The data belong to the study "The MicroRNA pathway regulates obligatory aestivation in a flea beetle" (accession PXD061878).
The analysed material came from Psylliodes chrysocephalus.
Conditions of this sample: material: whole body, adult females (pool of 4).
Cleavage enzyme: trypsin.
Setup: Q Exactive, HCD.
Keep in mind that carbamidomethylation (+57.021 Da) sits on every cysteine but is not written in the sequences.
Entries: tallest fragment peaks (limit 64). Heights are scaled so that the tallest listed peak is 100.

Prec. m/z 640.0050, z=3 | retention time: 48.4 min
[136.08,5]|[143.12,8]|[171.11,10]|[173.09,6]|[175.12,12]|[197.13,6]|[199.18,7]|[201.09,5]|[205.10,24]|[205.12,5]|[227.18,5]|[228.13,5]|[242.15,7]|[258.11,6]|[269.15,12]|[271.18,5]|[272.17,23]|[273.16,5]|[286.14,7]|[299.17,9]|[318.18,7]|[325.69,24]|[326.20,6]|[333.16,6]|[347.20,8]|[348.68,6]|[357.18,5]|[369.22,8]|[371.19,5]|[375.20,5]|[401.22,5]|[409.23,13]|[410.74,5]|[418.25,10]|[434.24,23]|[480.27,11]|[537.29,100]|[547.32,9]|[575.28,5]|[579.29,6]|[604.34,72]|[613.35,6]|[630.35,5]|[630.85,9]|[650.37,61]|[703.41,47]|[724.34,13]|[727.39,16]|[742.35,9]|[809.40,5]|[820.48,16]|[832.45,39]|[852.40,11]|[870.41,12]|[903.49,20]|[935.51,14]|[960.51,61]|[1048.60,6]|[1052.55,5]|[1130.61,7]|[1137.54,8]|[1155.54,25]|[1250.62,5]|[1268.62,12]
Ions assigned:
- 143.12: internal-GI-CO
- 171.11: internal-GI
- 173.09: a2
- 175.12: y1
- 199.18: internal-LL-CO
- 201.09: b2
- 205.12: y3²⁺
- 227.18: internal-LL
- 242.15: internal-IQ
- 269.15: y5²⁺
- 272.17: y2
- 286.14: internal-LDG
- 299.17: internal-GIQ
- 325.69: y6²⁺
- 357.18: internal-QLD
- 409.23: y3
- 410.74: y8²⁺
- 480.27: y4
- 537.29: y5
- 650.37: y6
- 724.34: b7-H2O
- 742.35: b7
- 820.48: y8
- 852.40: b8-H2O
- 870.41: b8
- 935.51: y9
- 1048.60: y10
- 1137.54: b11-H2O
- 1155.54: b11
- 1250.62: b12-H2O
- 1268.62: b12
ID: EASFHGIQLDGLLGAHPR
Match confidence: high, 99%
Modified residues: none
Precursor mass error: +3.9 ppm
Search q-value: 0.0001
From protein: Uncharacterized protein (PSYICH_LOCUS4384, A0A9P0CR35)
Position in protein: 1583-1600
Protein's organism: Psylliodes chrysocephalus
Neutral mass: 1916.993 Da
Order taken from the database: E1-A2, S3-I7
Likely interfering peptide: FGLGAEVGISTAR [z=2] - b2 205.10, b3 318.18, y3 347.20, b4 375.20, y4 434.24, y5 547.32, y6 604.34, y7 703.41, y8 832.45, y9 903.49, y10 960.51, y12 1130.61